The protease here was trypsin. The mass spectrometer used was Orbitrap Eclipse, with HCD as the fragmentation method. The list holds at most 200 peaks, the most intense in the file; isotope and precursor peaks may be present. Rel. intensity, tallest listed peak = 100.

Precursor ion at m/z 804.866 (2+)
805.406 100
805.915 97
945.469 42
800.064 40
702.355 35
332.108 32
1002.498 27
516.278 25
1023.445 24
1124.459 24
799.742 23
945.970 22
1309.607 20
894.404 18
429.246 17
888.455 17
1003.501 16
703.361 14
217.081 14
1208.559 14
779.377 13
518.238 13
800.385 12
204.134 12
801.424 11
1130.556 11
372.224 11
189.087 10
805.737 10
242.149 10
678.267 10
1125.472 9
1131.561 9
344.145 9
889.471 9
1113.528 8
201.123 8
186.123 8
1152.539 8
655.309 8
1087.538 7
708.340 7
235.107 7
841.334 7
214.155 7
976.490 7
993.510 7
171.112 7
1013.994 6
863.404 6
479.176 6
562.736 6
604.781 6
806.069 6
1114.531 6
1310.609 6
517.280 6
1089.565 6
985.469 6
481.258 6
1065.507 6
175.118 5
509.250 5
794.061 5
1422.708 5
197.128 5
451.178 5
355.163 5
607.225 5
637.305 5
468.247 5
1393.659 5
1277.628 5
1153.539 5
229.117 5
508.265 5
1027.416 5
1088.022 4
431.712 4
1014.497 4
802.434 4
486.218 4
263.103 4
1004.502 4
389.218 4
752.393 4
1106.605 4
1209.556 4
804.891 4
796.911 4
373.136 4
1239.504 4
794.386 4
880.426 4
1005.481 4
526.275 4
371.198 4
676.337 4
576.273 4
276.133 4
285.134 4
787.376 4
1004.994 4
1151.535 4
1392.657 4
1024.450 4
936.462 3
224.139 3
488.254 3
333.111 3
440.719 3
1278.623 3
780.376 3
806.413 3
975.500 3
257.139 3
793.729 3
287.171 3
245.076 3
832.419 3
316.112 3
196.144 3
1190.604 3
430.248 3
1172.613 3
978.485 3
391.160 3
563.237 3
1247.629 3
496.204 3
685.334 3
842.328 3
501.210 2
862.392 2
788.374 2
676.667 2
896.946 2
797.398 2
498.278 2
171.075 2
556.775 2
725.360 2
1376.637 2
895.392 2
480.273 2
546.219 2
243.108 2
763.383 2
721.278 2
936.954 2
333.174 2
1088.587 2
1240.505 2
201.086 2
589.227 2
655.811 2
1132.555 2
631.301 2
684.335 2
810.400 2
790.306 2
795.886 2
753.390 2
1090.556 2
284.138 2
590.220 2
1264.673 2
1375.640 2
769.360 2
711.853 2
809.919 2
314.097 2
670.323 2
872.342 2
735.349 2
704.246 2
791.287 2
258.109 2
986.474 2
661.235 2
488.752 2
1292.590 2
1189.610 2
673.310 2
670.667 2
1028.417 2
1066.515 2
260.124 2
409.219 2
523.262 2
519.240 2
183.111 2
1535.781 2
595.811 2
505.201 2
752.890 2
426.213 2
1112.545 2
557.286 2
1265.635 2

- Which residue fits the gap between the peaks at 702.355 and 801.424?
  Observed difference: 99.069. Matching residue: valine (V). Residue mass: 99.068.

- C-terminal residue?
  Lysine [K].

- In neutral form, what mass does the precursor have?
  In daltons, 1607.717, from (m/z − 1.00728) × 2.

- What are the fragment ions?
  204.134: y2
372.224: y4
429.246: y5
516.278: y6
702.355: y7
801.424: y8
888.455: y9
1002.498: y10
1130.556: y11
1277.628: y12
1392.657: y13
217.081: b2
332.108: b3
479.176: b4
721.278: b6
186.123: y2-H2O
685.334: y7-NH3
985.469: y10-NH3
1112.545: y11-H2O
1113.528: y11-NH3
556.775: y11-H2O^2+
314.097: b3-H2O
589.227: b5-H2O
704.246: b6-NH3
790.306: b7-H2O
791.287: b7-NH3
189.087: a2
451.178: a4
391.160: int(DFQ)
505.201: int(DFQN)
333.111: b3 isotope
430.248: y5 isotope
517.280: y6 isotope
703.361: y7 isotope
802.434: y8 isotope
986.474: y10-NH3 isotope
1003.501: y10 isotope
1004.502: y10 2nd isotope
1114.531: y11-NH3 isotope
1131.561: y11 isotope
1132.555: y11 2nd isotope
1278.623: y12 isotope
1393.659: y13 isotope

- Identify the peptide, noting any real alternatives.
  SEDFQNSVWSGPAGK
Reliability: firm
Probable co-eluting peptide: QLFHPEQLITGKEDAANNYAR, 3+, precursor 805.74. Ions: y1 175.118, b2 242.149, b3 389.218, y3 409.219, y4 523.262, b4 526.275, y5 637.305, y6 708.340, y7 779.377, b7 880.426, y8 894.404, b8 993.510, y9 1023.445, y10 1151.535, y11 1208.559, b11 1264.673, y12 1309.607, y14 1535.781